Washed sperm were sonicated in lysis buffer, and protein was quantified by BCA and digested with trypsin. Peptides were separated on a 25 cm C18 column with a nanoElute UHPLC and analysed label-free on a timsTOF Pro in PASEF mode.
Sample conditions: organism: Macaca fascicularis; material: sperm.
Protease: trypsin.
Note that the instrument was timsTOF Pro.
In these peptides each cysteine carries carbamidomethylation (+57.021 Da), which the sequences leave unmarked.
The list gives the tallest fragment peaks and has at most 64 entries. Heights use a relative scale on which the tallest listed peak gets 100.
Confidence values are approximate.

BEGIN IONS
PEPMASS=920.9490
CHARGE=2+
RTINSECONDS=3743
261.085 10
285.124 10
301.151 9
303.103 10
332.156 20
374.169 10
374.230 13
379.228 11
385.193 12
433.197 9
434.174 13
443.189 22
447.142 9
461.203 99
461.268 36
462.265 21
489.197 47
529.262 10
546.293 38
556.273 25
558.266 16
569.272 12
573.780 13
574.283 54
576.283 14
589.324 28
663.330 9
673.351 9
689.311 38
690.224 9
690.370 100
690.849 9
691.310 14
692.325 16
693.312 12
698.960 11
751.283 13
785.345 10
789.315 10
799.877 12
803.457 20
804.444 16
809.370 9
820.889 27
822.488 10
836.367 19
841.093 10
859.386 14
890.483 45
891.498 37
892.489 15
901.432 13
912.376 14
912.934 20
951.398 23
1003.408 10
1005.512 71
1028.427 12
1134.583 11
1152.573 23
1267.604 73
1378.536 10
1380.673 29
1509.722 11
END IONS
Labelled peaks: y6 at 690.370; b4 at 461.203; y11 at 1267.604; y9 at 1005.512; b5 at 574.283; int MEID at 489.197; y8 at 890.483; a5 at 546.293; b6 at 689.311; y4 at 461.268; y12 at 1380.673; y5 at 589.324; y14^2+ at 820.889; b5-18 at 556.273; y10 at 1152.573; b8 at 951.398; b4-18 at 443.189; b3 at 332.156; y7 at 803.457; b7 at 836.367; y3 at 374.230; y10-18 at 1134.583; y13 at 1509.722; int LME at 374.169; int ME at 261.085; y6-17 at 673.351; y12^2+ at 690.849
Possible peptides:
  SLMEIDFDSITQSQVK [99%]
Modifications: none
Elemental formula: C79H129N19O29S
Precursor mass error: -4.9 ppm
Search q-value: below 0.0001
Measured neutral mass: 1839.883 Da
Order not shown by the fragments: S1-L2, Q14-K16